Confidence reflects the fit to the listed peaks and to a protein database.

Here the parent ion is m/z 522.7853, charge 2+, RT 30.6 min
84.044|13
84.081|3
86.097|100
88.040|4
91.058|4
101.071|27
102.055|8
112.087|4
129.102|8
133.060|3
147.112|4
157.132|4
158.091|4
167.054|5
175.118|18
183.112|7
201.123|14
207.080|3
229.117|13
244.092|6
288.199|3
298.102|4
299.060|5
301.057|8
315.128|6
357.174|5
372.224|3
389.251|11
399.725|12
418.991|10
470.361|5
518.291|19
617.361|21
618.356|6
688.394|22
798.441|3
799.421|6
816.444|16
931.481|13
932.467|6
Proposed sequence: IDQAVETLR - confident, 99%
Modifications: none | Molecular formula: C44H77N13O16 | Monoisotopic mass: 1043.5611 Da | Matched intensity: 80% | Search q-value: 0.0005 | Protein match: Nuclear transport factor 2 family protein (NITMOv2_4187, A0A0K2GIX1) | Observed mass: 1043.556 Da
Matched peaks: 84.044 (E-H2O immonium), 86.097 (L/I immonium), 88.040 (D immonium), 101.071 (Q immonium), 102.055 (E immonium), 112.087 (R-NH3 immonium), 158.091 (y1-NH3), 175.118 (y1), 201.123 (a2), 229.117 (b2), 244.092 (int. DQ), 288.199 (y2), 315.128 (int. DQA), 357.174 (b3), 372.224 (y3-NH3), 389.251 (y3), 399.725 (y7-H2O++), 518.291 (y4), 617.361 (y5), 688.394 (y6), 798.441 (y7-H2O), 799.421 (y7-NH3), 816.444 (y7), 931.481 (y8)

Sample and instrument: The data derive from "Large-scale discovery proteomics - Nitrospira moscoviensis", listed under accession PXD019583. The sample was obtained from Nitrospira moscoviensis. The sample: run type: fraction series; strain: M-1; genome: NZ_CP011801.1; material: cells; medium: NOB mineral salts medium with nitrite; setting: membrane bioreactor, steady state; extract: soluble protein fraction, high pH reversed-phase fractionated; fraction: high pH fraction 1. Peptides were produced with trypsin as the protease. These spectra were measured on Q Exactive.